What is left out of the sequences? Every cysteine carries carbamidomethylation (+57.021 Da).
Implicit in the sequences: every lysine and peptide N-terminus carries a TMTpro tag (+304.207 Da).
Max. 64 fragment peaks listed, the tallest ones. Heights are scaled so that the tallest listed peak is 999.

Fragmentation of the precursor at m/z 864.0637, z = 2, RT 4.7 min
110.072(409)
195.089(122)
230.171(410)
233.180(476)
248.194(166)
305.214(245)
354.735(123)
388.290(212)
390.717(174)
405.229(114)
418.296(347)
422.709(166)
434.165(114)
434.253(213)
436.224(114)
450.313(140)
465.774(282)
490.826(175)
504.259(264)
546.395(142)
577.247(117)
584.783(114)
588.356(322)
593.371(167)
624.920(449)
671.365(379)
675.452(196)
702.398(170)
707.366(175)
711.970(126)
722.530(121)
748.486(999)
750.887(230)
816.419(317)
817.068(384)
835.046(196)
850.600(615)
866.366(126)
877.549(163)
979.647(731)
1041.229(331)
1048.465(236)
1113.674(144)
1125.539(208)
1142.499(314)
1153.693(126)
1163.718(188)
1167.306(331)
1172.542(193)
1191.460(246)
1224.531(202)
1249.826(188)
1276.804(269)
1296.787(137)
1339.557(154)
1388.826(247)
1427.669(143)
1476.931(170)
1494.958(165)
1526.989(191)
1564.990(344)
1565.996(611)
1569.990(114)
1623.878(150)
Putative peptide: LKEPSLK
Probability: 0.45
Also possible: LKEPSIK (0.45)
The I/L forms fit the peaks equally well.
Neutral mass: 1726.113 Da
What each peak is (first sequence): {"748.486": "y(4)", "418.296": "b(1) +L", "850.600": "b(2) +K", "979.647": "b(3) +E", "1163.718": "b(5) +PS", "1276.804": "b(6) +L", "546.395": "y(2)-H2O", "305.214": "cleaved tag"}

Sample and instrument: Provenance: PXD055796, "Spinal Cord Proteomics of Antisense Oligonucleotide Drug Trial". Source species: Homo sapiens. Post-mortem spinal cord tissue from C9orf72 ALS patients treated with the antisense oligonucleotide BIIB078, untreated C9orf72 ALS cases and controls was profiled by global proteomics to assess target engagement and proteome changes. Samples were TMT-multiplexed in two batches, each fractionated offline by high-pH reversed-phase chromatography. Sample conditions: run type: fraction series; material: spinal cord tissue; extract: high-pH reversed-phase peptide fraction; fraction: 25. Proteins were subjected to digestion with trypsin. The peptide ions were fragmented by HCD; the mass spectrometer was Orbitrap Astral.